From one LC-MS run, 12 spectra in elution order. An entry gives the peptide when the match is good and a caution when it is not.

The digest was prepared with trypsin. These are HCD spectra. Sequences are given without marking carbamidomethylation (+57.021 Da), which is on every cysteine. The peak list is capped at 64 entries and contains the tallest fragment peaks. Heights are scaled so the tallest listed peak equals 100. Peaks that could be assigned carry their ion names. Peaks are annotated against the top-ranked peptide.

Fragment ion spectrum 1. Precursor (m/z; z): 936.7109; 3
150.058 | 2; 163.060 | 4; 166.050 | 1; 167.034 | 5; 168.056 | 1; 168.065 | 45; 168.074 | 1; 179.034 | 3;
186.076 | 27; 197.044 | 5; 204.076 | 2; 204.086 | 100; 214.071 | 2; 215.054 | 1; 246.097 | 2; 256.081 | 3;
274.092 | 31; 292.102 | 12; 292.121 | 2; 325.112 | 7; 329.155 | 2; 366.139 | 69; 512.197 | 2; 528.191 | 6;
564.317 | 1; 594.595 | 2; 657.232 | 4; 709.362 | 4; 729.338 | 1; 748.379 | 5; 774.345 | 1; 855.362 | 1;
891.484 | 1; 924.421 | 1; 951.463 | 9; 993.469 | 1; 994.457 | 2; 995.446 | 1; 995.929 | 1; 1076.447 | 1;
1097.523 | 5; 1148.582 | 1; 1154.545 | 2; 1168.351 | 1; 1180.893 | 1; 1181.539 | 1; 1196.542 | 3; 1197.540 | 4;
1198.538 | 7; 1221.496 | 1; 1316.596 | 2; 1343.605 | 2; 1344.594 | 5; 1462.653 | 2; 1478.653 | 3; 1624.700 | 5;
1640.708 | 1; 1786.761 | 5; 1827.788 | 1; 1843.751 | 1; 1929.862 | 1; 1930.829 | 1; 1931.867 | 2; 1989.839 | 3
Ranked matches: not identified

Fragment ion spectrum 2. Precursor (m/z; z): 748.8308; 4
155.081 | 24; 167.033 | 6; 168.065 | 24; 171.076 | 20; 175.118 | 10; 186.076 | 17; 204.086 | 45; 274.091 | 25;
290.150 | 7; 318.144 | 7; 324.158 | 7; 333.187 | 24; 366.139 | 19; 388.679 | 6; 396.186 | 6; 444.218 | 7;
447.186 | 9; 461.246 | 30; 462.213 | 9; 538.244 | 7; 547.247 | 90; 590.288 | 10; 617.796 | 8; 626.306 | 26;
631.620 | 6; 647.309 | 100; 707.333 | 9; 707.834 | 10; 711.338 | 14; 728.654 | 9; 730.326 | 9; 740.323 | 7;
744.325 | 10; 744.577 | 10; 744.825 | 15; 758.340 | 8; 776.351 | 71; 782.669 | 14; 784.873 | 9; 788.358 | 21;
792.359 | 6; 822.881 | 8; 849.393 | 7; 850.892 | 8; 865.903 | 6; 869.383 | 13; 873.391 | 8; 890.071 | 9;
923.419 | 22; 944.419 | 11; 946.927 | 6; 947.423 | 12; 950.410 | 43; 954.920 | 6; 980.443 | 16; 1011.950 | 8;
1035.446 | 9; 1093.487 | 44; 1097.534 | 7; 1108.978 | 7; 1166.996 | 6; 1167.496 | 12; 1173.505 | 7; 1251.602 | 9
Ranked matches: not identified

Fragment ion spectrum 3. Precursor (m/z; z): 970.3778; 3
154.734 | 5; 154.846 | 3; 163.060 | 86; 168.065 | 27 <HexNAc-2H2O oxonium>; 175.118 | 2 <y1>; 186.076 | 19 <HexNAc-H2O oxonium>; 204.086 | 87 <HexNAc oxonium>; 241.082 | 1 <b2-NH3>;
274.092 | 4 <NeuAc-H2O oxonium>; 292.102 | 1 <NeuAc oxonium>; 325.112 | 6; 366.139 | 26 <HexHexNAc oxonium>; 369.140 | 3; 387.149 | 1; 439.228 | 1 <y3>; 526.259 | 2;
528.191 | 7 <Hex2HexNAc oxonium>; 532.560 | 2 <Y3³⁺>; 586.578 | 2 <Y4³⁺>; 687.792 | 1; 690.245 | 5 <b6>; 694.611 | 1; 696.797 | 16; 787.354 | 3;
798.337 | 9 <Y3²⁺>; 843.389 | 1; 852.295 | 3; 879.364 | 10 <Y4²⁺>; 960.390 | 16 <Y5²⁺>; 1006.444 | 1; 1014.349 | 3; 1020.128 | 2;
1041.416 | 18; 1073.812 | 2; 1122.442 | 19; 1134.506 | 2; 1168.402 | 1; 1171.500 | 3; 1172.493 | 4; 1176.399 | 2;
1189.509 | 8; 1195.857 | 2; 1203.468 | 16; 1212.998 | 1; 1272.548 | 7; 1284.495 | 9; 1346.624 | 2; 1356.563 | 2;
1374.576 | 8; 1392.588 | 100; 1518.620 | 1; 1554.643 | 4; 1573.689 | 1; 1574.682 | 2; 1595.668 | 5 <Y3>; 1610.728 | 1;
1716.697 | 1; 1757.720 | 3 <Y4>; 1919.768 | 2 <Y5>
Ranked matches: {"EQGNCTYR, glycosylated (about 1882 Da of glycan, composition uncertain)": 0.90}

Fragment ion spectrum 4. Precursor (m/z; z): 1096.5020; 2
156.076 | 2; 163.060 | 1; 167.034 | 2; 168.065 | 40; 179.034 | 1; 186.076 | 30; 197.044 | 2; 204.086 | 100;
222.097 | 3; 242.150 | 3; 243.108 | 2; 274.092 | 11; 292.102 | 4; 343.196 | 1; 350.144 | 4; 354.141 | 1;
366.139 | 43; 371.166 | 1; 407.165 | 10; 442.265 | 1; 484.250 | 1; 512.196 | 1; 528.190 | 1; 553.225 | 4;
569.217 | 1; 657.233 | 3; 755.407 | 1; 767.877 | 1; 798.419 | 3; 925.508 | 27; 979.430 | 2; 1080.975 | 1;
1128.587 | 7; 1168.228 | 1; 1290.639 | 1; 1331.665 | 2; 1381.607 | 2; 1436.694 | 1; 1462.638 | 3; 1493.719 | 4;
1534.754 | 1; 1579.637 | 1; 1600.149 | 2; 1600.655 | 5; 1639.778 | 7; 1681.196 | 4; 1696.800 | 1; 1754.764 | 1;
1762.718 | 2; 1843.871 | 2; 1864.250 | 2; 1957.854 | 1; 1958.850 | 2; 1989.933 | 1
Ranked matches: unknown

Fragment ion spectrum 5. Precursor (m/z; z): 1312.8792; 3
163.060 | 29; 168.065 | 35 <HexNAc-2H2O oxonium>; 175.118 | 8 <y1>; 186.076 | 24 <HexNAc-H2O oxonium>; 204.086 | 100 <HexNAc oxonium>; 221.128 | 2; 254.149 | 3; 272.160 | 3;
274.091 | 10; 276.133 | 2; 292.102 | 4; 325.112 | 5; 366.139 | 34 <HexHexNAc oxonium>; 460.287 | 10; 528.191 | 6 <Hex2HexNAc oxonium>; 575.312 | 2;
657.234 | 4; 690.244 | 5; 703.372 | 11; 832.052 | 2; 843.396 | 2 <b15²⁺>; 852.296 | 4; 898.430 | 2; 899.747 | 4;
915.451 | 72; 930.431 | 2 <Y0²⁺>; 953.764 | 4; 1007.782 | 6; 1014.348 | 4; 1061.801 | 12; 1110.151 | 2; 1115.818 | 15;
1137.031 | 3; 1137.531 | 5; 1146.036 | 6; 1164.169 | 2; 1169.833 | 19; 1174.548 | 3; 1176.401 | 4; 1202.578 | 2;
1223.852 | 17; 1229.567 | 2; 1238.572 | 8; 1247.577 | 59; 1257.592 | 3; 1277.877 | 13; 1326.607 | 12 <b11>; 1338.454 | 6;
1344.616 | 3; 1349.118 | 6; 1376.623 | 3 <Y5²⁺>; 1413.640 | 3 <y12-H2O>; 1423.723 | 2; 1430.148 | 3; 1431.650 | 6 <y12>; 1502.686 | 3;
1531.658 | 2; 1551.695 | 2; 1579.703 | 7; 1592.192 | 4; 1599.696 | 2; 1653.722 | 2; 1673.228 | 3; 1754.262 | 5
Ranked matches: {"IPSMQYSESFRNASSR plus an N-glycan near 2077 Da; its composition is open": 0.90}

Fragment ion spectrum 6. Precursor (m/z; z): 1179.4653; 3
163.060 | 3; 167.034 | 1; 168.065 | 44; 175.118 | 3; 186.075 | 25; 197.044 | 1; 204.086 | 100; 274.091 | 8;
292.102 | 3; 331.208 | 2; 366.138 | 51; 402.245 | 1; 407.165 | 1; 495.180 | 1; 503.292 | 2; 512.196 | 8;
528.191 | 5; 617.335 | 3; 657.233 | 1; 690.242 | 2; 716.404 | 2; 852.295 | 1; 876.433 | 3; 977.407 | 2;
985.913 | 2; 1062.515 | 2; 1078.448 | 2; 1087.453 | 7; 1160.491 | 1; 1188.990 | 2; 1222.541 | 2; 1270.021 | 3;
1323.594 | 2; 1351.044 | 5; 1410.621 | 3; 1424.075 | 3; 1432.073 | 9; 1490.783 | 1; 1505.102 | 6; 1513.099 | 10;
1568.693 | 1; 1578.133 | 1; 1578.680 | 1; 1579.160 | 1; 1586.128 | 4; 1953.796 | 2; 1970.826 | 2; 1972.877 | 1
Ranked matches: no confident match

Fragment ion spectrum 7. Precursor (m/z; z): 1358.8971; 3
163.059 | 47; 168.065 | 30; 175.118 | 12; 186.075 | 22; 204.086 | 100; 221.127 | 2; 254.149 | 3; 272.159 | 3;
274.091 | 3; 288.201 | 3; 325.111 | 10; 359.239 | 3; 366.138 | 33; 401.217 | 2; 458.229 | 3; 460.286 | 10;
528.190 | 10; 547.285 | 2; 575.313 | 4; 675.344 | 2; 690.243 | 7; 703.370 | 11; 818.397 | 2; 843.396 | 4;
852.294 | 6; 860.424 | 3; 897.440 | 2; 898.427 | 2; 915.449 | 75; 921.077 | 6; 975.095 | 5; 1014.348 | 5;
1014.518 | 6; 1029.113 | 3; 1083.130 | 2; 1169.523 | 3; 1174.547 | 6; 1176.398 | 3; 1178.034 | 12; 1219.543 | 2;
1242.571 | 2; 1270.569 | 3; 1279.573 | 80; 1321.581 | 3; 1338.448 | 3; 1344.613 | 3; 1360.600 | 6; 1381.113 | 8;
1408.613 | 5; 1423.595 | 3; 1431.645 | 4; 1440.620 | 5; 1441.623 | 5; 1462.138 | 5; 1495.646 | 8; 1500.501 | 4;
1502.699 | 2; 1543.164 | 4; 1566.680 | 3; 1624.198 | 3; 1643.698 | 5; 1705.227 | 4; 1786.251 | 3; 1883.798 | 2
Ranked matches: no confident match

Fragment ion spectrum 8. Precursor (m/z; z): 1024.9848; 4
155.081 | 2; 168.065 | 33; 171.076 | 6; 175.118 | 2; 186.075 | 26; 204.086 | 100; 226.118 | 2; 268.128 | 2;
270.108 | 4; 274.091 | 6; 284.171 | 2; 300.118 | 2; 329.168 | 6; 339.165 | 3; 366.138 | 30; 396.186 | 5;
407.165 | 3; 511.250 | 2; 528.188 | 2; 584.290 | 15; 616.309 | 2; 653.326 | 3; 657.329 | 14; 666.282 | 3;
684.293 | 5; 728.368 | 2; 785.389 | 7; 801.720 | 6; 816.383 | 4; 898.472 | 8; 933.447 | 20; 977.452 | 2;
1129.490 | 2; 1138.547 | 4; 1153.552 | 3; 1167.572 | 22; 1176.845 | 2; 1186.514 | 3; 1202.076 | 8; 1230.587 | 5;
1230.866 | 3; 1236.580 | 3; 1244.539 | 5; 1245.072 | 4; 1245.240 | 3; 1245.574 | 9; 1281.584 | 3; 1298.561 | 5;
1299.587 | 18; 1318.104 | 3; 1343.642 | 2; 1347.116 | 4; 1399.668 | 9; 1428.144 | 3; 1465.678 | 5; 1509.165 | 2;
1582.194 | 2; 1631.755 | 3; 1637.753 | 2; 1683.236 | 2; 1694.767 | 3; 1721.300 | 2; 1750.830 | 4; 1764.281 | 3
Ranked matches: none found

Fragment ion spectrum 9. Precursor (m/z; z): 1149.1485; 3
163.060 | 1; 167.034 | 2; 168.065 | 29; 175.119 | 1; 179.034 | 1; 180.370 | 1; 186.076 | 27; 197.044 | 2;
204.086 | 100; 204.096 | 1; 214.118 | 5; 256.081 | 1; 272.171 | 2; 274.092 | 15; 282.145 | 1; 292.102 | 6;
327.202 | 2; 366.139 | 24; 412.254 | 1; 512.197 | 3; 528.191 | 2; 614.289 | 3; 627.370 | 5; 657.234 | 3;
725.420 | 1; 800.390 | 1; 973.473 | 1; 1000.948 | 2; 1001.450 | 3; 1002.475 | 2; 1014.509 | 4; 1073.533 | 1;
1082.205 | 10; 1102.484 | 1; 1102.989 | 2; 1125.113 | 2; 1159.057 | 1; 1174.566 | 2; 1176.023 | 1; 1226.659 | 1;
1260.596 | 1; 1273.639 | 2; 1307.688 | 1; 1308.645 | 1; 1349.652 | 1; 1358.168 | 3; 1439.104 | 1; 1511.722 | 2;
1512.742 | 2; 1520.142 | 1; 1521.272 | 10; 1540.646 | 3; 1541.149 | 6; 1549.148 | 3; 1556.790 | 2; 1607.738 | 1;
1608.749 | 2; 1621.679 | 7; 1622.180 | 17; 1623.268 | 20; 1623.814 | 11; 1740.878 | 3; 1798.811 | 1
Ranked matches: not identified

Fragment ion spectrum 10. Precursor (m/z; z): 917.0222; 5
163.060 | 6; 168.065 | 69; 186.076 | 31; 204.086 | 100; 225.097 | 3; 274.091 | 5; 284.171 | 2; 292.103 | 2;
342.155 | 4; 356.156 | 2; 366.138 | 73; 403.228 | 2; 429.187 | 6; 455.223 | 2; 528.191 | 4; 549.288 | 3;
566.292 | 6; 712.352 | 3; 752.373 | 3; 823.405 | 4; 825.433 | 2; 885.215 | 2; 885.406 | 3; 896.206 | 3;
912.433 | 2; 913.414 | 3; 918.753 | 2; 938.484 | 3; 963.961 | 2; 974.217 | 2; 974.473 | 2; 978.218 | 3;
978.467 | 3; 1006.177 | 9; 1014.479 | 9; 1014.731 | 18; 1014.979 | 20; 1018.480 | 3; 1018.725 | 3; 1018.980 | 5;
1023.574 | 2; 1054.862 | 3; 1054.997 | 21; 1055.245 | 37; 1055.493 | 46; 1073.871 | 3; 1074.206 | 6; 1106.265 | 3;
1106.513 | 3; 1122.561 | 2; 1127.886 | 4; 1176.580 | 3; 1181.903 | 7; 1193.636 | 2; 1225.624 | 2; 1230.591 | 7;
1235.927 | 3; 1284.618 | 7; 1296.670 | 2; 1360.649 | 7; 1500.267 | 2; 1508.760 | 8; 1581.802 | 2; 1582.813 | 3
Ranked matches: not identified

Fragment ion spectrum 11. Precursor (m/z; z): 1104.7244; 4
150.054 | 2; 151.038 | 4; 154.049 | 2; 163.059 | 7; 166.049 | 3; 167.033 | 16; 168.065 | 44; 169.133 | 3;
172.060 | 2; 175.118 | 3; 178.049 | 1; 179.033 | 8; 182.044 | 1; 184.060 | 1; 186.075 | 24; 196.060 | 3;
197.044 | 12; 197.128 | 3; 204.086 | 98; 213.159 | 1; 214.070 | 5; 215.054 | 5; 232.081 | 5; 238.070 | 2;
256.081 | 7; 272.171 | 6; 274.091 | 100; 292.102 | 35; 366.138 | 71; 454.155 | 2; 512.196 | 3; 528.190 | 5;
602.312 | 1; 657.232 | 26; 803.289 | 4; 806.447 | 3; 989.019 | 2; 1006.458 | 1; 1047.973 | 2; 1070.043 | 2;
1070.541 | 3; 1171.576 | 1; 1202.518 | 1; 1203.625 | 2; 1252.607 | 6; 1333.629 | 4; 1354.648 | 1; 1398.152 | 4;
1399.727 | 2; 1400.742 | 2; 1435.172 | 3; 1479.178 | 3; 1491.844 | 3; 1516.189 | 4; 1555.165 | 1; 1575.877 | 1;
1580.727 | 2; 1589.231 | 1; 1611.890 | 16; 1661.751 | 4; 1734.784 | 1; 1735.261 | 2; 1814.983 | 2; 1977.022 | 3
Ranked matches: unidentified

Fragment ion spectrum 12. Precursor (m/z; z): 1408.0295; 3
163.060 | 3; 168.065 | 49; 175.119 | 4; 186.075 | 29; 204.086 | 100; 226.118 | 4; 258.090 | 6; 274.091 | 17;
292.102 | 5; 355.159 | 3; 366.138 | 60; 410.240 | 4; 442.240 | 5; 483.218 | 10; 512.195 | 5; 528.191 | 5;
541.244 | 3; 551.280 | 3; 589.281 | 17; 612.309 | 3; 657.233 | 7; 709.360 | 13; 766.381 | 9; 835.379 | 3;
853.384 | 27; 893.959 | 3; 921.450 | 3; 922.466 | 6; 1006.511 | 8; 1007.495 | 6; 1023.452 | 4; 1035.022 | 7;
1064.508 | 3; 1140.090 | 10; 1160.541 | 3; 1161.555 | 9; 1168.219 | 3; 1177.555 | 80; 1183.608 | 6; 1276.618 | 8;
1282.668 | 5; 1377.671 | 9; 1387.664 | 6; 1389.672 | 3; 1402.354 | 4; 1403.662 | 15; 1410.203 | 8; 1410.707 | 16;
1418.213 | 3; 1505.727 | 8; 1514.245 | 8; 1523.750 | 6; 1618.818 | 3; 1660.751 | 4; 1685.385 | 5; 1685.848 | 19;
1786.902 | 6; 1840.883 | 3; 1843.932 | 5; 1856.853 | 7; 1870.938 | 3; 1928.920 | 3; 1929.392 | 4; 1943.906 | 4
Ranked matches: unknown